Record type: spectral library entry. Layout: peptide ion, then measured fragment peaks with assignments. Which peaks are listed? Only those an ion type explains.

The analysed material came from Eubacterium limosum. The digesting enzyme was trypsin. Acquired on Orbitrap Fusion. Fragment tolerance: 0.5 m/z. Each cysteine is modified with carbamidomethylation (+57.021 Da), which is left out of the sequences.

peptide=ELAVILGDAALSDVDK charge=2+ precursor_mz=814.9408
	m/z: 314.21; Int: 5 b3
	m/z: 395.22; Int: 8 b4-H2O
	m/z: 413.30; Int: 11 b4
	m/z: 476.27; Int: 29 y4
	m/z: 477.25; Int: 5 y4 isotope
	m/z: 508.34; Int: 12 b5-H2O
	m/z: 526.37; Int: 19 b5
	m/z: 563.32; Int: 42 y5
	m/z: 564.30; Int: 8 y5 isotope
	m/z: 611.41; Int: 6 a6
	m/z: 621.41; Int: 7 b6-H2O
	m/z: 639.50; Int: 43 b6
	m/z: 640.46; Int: 9 b6 isotope
	m/z: 676.41; Int: 24 y6
	m/z: 677.41; Int: 5 y6 isotope
	m/z: 696.53; Int: 11 b7
	m/z: 747.46; Int: 19 y7
	m/z: 748.39; Int: 6 y7 isotope
	m/z: 806.12; Int: 12 prec-H2O^2
	m/z: 882.56; Int: 13 b9
	m/z: 933.48; Int: 20 y9
	m/z: 934.54; Int: 8 y9 isotope
	m/z: 953.60; Int: 20 b10
	m/z: 954.57; Int: 6 b10 isotope
	m/z: 990.58; Int: 100 y10
	m/z: 991.54; Int: 35 y10 isotope
	m/z: 1048.68; Int: 5 b11-H2O
	m/z: 1066.65; Int: 32 b11
	m/z: 1067.66; Int: 9 b11 isotope
	m/z: 1103.60; Int: 50 y11
	m/z: 1104.60; Int: 21 y11 isotope
	m/z: 1153.70; Int: 21 b12
	m/z: 1154.73; Int: 8 b12 isotope
	m/z: 1216.70; Int: 39 y12
	m/z: 1217.70; Int: 20 y12 isotope
	m/z: 1315.78; Int: 8 y13
	m/z: 1367.77; Int: 7 b14
ID confidence: 99%

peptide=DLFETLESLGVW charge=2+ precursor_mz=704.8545
	m/z: 361.25; Int: 36 y3
	m/z: 561.29; Int: 68 y5
	m/z: 690.41; Int: 52 y6
	m/z: 695.93; Int: 63 prec-H2O^2
	m/z: 719.35; Int: 37 b6
	m/z: 803.57; Int: 25 y7
	m/z: 848.32; Int: 69 b7
	m/z: 849.37; Int: 38 b7 isotope
	m/z: 904.36; Int: 42 y8
	m/z: 935.39; Int: 18 b8
	m/z: 1033.64; Int: 21 y9
	m/z: 1048.40; Int: 51 b9
	m/z: 1049.51; Int: 22 b9 isotope
	m/z: 1204.63; Int: 100 b11
	m/z: 1205.55; Int: 38 b11 isotope
ID confidence: 99%

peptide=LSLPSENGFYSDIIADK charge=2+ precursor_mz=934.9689
	m/z: 333.20; Int: 2 y3
	m/z: 761.28; Int: 6 y7
	m/z: 778.53; Int: 100 y14^2
	m/z: 835.01; Int: 27 y15^2
	m/z: 924.33; Int: 5 y8
	m/z: 925.23; Int: 3 y8 isotope
	m/z: 1128.50; Int: 6 y10
	m/z: 1129.51; Int: 3 y10 isotope
	m/z: 1224.56; Int: 3 y11-H2O
	m/z: 1242.54; Int: 8 y11
	m/z: 1243.51; Int: 5 y11 isotope
	m/z: 1458.62; Int: 2 y13
	m/z: 1536.75; Int: 3 b14
	m/z: 1555.66; Int: 9 y14
	m/z: 1556.60; Int: 5 y14 isotope
	m/z: 1722.68; Int: 2 b16
ID confidence: 99%

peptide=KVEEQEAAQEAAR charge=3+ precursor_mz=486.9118
	m/z: 317.23; Int: 37 y3
	m/z: 329.16; Int: 17 a3
	m/z: 357.25; Int: 16 b3
	m/z: 407.75; Int: 46 b7^2
	m/z: 423.24; Int: 20 y8^2
	m/z: 443.28; Int: 38 b8^2
	m/z: 446.12; Int: 100 y4
	m/z: 481.08; Int: 27 prec-H2O^3
	m/z: 507.22; Int: 29 b9^2
	m/z: 551.93; Int: 13 y10^2
	m/z: 571.94; Int: 52 b10^2
	m/z: 574.30; Int: 38 y5
	m/z: 614.29; Int: 14 b5
	m/z: 642.82; Int: 18 b12^2
	m/z: 645.37; Int: 30 y6
	m/z: 814.39; Int: 15 b7
ID confidence: 99%

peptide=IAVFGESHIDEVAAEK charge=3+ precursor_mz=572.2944
	m/z: 185.10; Int: 6 b2
	m/z: 284.19; Int: 4 b3
	m/z: 511.13; Int: 17 y14^3
	m/z: 566.28; Int: 3 prec-H2O^3
	m/z: 642.99; Int: 24 y12^2
	m/z: 716.56; Int: 53 y13^2
	m/z: 766.03; Int: 100 y14^2
	m/z: 801.32; Int: 10 y15^2
ID confidence: 99%